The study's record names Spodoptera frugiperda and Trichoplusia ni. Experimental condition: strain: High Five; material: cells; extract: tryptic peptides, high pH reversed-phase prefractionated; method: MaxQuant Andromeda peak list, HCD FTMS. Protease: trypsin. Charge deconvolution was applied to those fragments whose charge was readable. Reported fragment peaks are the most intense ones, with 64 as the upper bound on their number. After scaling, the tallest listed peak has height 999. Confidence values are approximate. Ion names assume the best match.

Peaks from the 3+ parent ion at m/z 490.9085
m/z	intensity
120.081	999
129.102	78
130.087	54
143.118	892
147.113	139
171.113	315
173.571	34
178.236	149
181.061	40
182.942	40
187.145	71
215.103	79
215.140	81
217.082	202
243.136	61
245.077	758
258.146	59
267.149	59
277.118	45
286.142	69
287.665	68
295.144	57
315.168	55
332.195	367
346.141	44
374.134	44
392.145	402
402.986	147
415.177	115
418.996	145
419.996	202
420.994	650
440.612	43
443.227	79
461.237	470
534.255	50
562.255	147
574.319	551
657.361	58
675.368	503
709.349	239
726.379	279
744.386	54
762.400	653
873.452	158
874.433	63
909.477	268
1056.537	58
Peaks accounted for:
120.081  imm F
129.102  y1-H2O
130.087  y1-NH3
143.118  a2
147.113  y1
171.113  b2
187.145  int TL-CO
215.103  int VD
215.140  int TL
217.082  int DE-CO
243.136  int LE
245.077  int DE
258.146  a3
267.149  int FF-CO
277.118  int EF
286.142  b3
287.665  y5²⁺
295.144  int FF
315.168  y3-NH3
332.195  y3
374.134  int DEF-H2O
392.145  int DEF
443.227  y4-H2O
461.237  y4
534.255  a5
562.255  b5
574.319  y5
657.361  y6-H2O
675.368  y6
744.386  y7-H2O
762.400  y7
909.477  y8
1056.537  y9
Call: AVDEFFSTLEGQK 0.99
PTMs: none; Elemental formula: C66H99N15O23; Monoisotopic mass: 1469.7038 Da; Precursor mass error: -0.1 ppm; Explained intensity: 77%; Backbone bonds with an ion: 10 of 12; Precursor neutral mass: 1469.704 Da